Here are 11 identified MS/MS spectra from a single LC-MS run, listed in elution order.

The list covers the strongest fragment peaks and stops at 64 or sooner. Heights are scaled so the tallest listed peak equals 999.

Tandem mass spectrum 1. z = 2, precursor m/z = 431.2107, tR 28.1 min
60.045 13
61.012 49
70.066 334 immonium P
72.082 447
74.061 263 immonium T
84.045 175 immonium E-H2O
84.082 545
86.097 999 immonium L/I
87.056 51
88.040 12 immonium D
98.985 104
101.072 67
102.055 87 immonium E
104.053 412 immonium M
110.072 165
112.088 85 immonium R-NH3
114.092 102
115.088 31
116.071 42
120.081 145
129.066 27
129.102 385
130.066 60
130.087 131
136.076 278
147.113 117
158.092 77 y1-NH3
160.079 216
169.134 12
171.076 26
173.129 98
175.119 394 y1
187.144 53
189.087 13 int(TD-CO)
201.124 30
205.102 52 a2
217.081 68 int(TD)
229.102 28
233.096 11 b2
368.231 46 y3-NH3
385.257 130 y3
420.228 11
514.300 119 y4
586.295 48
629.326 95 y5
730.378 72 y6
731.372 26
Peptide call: MTDEPIR
Confidence: almost certain

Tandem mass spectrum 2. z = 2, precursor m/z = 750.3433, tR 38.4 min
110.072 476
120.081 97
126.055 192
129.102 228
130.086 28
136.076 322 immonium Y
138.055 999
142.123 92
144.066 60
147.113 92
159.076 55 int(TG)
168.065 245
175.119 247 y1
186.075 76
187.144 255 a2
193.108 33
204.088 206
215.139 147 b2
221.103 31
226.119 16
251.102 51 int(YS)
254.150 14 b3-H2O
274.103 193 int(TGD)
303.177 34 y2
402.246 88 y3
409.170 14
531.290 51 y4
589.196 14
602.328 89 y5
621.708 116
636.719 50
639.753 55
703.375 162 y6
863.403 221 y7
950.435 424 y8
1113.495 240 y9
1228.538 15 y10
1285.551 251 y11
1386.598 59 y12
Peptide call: ITGDYSC(cam)TAEVQR
Confidence: almost certain

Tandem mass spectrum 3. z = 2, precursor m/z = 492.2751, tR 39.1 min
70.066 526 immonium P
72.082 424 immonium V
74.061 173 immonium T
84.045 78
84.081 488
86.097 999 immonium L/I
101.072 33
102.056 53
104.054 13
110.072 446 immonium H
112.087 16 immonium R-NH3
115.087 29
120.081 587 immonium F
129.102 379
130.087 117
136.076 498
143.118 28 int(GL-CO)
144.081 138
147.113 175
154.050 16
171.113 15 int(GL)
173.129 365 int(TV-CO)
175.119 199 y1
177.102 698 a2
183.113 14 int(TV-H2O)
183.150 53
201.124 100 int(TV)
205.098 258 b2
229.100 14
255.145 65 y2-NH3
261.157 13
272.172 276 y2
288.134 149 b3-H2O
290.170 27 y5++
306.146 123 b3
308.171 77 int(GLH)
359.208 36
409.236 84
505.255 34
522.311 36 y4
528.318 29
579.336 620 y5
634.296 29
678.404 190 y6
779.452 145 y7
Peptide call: GFTVGLHPR
Confidence: almost certain

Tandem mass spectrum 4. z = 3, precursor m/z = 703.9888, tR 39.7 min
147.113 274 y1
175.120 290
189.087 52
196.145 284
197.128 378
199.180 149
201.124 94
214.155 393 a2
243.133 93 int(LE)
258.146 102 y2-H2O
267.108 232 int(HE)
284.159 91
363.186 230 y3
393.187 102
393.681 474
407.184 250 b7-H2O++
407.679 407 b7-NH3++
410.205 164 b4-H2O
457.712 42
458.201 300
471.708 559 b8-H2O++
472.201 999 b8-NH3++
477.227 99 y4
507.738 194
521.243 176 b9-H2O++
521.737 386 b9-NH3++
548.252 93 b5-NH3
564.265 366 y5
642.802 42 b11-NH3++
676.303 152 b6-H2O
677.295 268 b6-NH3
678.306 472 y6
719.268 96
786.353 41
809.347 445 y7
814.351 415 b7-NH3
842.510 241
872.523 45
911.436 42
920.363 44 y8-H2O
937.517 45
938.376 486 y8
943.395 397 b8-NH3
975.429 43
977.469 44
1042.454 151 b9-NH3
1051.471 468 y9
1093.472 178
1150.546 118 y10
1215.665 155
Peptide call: QLADHEHEVLEMNSNSEK
Confidence: almost certain

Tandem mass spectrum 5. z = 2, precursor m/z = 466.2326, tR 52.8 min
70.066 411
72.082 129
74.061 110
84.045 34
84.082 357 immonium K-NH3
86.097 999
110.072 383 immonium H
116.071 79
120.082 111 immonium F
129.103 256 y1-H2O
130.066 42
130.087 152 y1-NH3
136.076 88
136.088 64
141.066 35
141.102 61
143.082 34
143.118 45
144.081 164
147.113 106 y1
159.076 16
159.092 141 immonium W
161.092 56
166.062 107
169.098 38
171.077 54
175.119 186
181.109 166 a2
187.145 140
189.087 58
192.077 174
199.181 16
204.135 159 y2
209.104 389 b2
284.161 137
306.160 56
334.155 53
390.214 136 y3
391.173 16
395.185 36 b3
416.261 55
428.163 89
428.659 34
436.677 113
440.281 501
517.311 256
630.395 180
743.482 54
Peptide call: AHWFWGK
Confidence: almost certain
Apparently also in the isolation window: STLLTAIGR/2 at m/z 466.28, with y1 = 175.119, b2 = 189.087, y4 = 416.261, y5 = 517.311, y6 = 630.395, y7 = 743.482

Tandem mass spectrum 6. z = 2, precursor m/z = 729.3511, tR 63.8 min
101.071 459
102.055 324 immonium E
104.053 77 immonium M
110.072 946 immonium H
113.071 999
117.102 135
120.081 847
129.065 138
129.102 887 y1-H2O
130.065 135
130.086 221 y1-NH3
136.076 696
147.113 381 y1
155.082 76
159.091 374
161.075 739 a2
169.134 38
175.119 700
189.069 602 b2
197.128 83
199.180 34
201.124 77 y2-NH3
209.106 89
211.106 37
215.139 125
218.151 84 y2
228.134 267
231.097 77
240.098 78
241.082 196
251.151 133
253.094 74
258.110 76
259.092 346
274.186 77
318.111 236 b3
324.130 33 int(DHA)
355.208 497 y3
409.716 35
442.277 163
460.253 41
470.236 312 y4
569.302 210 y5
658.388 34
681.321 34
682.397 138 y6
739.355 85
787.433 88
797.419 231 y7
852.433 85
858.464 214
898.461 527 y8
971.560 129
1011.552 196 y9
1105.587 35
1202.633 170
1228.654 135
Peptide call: GMEELTDIVDHAK
Confidence: almost certain

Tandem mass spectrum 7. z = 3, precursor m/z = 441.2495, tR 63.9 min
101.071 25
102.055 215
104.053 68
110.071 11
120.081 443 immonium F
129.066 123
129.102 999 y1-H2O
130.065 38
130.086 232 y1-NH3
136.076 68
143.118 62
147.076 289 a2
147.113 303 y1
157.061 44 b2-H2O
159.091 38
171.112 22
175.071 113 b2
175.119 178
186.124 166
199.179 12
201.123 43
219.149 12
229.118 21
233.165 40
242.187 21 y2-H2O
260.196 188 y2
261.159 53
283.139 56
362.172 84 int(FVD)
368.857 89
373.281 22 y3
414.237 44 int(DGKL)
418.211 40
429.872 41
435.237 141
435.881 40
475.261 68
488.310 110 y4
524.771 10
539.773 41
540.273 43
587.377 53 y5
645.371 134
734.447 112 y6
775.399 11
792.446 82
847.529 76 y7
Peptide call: SSDGKLFVDILK
Confidence: almost certain

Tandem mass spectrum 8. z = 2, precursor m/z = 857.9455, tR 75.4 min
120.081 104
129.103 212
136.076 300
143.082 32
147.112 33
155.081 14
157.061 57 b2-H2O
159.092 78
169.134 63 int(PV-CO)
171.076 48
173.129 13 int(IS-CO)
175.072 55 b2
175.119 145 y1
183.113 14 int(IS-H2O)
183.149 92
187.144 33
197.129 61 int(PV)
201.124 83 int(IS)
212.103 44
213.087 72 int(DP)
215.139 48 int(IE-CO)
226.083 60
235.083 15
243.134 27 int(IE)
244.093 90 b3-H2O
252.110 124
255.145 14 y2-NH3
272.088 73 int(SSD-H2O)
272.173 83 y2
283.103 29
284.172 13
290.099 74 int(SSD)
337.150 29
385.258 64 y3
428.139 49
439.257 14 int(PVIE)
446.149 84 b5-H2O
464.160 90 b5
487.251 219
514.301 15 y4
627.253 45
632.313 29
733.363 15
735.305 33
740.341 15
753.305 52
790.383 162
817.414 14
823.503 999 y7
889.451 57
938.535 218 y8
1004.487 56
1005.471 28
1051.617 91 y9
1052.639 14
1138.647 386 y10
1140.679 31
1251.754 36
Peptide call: SSSSDISIDPVIELPR
Confidence: almost certain

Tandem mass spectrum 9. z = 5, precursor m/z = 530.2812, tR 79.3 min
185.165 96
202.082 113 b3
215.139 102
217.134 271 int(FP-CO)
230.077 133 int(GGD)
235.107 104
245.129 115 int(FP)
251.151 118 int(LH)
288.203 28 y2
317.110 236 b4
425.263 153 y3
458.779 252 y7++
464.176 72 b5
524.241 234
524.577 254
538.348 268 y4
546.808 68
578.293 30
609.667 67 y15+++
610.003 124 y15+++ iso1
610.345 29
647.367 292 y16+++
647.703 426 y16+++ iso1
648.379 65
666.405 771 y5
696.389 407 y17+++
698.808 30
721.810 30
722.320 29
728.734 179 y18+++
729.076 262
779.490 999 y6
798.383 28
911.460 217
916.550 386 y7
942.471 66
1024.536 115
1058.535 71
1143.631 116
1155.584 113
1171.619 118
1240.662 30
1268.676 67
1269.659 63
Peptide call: SGGDFPFLSRPDEVNLHLQLHLR
Confidence: almost certain

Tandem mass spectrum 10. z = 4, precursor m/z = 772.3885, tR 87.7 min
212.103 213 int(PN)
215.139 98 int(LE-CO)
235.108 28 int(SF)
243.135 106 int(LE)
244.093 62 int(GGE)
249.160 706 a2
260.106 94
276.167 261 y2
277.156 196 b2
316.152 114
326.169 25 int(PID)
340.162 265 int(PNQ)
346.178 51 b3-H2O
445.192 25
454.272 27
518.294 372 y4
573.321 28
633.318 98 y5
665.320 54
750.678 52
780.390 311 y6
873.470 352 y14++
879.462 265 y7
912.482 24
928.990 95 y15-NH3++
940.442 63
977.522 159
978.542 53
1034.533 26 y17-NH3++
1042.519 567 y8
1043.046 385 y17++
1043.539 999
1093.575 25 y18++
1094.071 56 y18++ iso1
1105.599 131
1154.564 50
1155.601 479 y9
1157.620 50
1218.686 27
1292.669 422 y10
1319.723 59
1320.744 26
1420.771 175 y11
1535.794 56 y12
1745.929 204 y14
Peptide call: IYSFGGEFTPNQPIDKHLYVFDLETR
Confidence: almost certain
Apparently also in the isolation window: SDLEMQYETLQEELM(ox)ALKK/3 at m/z 772.38, with b3 = 316.152, b4 = 445.192, y9 = 1105.599, y10 = 1218.686, y11 = 1319.723

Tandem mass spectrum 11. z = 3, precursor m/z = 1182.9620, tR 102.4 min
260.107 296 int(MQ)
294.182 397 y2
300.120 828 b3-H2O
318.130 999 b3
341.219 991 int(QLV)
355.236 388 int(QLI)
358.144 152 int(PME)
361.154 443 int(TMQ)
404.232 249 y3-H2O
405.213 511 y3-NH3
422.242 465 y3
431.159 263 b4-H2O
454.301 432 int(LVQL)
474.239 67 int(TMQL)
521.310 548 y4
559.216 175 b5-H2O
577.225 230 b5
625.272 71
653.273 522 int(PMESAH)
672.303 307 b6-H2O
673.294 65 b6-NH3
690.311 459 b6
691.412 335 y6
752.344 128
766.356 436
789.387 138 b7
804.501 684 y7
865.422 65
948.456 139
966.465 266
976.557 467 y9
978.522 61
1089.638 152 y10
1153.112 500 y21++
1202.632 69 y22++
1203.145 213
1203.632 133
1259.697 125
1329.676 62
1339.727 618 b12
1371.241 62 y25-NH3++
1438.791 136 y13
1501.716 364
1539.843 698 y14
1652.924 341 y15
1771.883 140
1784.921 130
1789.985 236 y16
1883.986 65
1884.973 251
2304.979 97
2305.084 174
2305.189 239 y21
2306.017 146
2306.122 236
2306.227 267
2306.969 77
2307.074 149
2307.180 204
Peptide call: SETMQLVQLIVPMESAHLTVSYLGDLGLVQFK
Confidence: almost certain

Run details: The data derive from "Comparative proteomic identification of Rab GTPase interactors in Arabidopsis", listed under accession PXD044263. Material from Arabidopsis thaliana was analysed. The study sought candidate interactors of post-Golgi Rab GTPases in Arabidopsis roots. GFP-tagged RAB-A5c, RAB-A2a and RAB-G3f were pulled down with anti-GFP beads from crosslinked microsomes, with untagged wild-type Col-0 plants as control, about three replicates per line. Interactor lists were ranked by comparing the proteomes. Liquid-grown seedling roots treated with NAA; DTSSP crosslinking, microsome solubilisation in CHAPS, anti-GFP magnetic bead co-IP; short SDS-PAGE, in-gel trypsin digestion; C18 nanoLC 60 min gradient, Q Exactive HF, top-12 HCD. Recorded for this sample: strain: Col-0; material: roots; treatment: naphthyl acetic acid; dose: 5 µM; time: 3 days after treatment (17 days growth); medium: 0.3x Murashige and Skoog, 1% sucrose, liquid; extract: anti-GFP co-immunoprecipitation of crosslinked microsomes. The peptides come from proteins digested with trypsin.